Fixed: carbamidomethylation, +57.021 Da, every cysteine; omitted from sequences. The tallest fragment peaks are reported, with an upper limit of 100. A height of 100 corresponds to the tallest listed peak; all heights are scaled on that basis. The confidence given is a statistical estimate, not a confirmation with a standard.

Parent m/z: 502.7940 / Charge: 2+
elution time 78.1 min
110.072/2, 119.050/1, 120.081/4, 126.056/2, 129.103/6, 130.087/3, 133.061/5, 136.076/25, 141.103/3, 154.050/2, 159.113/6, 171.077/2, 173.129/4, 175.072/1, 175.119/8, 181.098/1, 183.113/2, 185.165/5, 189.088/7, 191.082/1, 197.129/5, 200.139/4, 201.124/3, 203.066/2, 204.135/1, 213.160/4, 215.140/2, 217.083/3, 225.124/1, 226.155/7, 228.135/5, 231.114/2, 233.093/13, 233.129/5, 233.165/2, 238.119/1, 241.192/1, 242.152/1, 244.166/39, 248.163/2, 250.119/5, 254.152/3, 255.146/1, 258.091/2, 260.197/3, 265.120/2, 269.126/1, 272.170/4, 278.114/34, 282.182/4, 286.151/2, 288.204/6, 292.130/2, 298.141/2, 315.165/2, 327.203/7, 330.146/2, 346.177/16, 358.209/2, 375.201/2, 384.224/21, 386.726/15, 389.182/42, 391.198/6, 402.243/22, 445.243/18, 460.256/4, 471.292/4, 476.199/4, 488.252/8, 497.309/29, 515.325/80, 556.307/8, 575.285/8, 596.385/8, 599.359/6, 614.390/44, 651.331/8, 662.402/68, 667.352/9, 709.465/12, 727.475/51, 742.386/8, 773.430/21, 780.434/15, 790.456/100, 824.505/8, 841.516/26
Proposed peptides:
1. YNLVLGTPK	almost certain
Backbone bonds with an ion: 5 of 8
Protein: Pre-mRNA processing splicing factor PRP8 (BN1205_023800, B6KJP5)
Location: 2496-2504
Observed mass: 1003.573 Da
Fragment matches: 515.325: y5, 727.475: y7, 614.390: y6, 244.166: y2, 278.114: b2, 497.309: y5-H2O, 841.516: y8, 136.076: imm. Y, 384.224: y4-H2O, 709.465: y7-H2O, 327.203: y3-H2O, 226.155: y2-H2O, 391.198: b3, 129.103: y1-H2O, 185.165: LV-CO internal, 228.135: NL internal, 250.119: a2, 213.160: LV internal, 200.139: NL-CO internal, 130.087: y1-NH3

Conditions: Species in the dataset: Homo sapiens and Toxoplasma gondii RH. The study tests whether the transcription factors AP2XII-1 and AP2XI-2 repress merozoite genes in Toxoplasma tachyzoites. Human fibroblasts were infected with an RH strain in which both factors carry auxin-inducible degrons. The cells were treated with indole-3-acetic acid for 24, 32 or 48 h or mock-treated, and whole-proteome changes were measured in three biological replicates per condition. Sample details: strain: RH AP2XII-1 mAID / AP2XI-2 mAID; material: infected human foreskin fibroblast cells; genotype: AP2XII-1 and AP2XI-2 conditional double knockdown (auxin-inducible degron); treatment: indole-3-acetic acid (AP2 depletion); time: 48 h; medium: DMEM with 10% fetal bovine serum. Digested with trypsin. Which instrument? Q Exactive HF.